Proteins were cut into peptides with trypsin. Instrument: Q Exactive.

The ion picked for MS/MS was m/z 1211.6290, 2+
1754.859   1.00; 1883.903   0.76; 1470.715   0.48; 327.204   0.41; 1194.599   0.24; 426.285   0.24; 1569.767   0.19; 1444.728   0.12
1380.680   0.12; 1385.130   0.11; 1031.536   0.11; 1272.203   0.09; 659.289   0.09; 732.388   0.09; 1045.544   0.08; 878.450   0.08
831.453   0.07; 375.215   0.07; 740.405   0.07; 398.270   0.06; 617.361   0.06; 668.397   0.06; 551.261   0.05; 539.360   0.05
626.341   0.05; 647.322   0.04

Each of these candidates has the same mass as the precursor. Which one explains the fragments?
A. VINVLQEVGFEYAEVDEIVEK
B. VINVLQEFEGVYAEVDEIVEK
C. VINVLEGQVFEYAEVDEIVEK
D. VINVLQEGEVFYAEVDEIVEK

C
Matched b and y fragment ions: 9 for A, 9 for B, 12 for C and 9 for D.

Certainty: almost certain, 99%
Peaks accounted for:
y5 617.361
y6 732.388
y7 831.453
y9 1031.536
y10 1194.599
y12 1470.715
y13 1569.767
y15 1754.859
y16 1883.903
b3 327.204
b5 539.360
b6 668.397